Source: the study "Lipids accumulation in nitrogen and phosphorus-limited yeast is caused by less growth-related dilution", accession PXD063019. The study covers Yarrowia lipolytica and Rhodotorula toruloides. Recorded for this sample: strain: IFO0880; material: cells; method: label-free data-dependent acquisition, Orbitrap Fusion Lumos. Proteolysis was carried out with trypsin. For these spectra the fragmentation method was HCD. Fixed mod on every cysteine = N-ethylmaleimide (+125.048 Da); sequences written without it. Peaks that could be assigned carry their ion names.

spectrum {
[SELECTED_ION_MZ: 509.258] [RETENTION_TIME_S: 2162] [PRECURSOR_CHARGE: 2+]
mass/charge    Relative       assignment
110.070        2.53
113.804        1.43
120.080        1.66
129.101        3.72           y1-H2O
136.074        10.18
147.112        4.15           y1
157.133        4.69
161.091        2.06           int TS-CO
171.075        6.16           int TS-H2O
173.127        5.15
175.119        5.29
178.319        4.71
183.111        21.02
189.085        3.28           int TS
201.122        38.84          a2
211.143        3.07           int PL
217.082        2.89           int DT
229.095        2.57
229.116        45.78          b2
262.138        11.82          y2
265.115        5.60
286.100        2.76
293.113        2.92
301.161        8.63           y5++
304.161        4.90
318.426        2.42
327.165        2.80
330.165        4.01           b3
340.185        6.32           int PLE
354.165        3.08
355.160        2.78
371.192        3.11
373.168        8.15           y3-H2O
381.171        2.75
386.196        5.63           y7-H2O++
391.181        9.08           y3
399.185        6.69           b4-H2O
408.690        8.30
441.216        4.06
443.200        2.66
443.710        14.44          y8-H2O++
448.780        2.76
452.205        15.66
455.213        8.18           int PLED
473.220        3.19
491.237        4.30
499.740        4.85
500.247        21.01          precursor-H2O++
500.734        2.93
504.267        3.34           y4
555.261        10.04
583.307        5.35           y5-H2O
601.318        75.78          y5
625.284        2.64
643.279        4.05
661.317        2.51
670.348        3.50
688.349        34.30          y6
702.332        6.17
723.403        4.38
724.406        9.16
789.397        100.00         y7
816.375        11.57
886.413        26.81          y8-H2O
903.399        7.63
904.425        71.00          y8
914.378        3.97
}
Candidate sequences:
1. LDTSPLEDK (99%)
Mods: none
Elemental formula: C43H72N10O18
Calculated monoisotopic mass: 1016.5026 Da
Matched intensity: 72%
Backbone bonds with an ion: 8 of 8